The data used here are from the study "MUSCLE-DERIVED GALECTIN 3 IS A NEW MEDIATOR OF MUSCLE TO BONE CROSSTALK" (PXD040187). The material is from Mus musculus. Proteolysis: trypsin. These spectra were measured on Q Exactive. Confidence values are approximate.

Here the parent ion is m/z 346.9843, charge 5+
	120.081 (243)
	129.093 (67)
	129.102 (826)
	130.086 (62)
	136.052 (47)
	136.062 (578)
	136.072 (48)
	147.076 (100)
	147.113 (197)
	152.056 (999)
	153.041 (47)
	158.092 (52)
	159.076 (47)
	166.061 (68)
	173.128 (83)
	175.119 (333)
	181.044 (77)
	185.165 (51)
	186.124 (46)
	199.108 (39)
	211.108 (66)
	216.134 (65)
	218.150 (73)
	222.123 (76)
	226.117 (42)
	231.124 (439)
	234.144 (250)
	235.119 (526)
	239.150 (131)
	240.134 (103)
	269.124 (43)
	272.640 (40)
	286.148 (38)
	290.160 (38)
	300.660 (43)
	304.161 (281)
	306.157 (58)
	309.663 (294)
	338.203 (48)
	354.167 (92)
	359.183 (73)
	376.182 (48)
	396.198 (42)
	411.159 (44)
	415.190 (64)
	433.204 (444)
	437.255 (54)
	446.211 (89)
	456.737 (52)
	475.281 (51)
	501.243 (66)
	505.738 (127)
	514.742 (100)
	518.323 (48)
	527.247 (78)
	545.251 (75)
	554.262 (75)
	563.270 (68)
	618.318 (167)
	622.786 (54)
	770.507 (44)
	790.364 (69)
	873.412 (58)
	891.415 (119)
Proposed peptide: IVQKHPHTGDGKEER, 0.99
PTMs: none; Monoisotopic mass: 1729.8860 Da; Error: -0.5 ppm; Bond coverage: 8 of 14; Protein match: Death-associated protein 1 (Dap, Q91XC8); Taxon: Mus musculus; Observed mass: 1729.885 Da
Interpreted peaks: y1 at 175.12, y2 at 304.16, y3 at 433.20, y5 at 618.32, y5^2 at 309.66, y7 at 790.36, y8 at 891.42, y8^2 at 446.21, y9^2 at 514.74, y10^2 at 563.27, y1-NH3 at 158.09, y2-H2O at 286.15, y3-H2O at 415.19, y4-NH3^2 at 272.64, y5-H2O^2 at 300.66, y8-H2O at 873.41, y9-H2O^2 at 505.74, y10-H2O^2 at 554.26, y11-H2O^2 at 622.79, a2 at 185.17, internal HTGD at 411.16